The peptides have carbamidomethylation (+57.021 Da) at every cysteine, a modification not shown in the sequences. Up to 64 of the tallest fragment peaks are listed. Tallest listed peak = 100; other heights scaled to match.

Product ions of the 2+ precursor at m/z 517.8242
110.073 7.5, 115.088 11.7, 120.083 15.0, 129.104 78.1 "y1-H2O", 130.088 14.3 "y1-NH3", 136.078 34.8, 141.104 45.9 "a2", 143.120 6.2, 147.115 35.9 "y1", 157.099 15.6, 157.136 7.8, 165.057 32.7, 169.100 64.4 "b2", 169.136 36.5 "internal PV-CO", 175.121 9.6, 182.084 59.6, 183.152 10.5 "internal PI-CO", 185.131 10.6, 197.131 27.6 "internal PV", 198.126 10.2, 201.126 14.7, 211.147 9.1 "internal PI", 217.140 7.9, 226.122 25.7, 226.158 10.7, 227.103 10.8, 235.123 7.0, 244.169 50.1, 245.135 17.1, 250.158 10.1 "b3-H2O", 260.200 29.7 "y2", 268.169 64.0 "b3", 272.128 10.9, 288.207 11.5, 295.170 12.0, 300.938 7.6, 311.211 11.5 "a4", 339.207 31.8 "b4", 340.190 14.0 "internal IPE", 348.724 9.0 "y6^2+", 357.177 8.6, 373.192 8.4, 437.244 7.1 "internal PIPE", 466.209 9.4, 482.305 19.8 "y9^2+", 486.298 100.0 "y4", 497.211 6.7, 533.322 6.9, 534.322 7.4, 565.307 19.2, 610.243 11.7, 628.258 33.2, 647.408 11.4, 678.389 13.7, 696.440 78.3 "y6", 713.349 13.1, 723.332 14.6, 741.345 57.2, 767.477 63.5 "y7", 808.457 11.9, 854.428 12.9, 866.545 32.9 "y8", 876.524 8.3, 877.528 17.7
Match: APVAPIPEIK
Posterior probability: 99%
Modifications: none
Elemental formula: C49H83N11O13
Monoisotopic mass: 1033.6172 Da
Intensity explained: 54%
Bonds covered: 7 of 9
Protein match: Daptomycin-sensing surface protein LiaX (liaX, A0AAW9JQL8)
Taxon: Carnobacterium maltaromaticum
Observed mass: 1033.634 Da
Order taken from the database: P5-I6, P7-E8

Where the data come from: Experimental condition: material: bacterial cells; medium: meat simulation medium; time: exponential growth phase. Digested with trypsin. The measurements used Q Exactive HF-X as the mass spectrometer and HCD for fragmentation.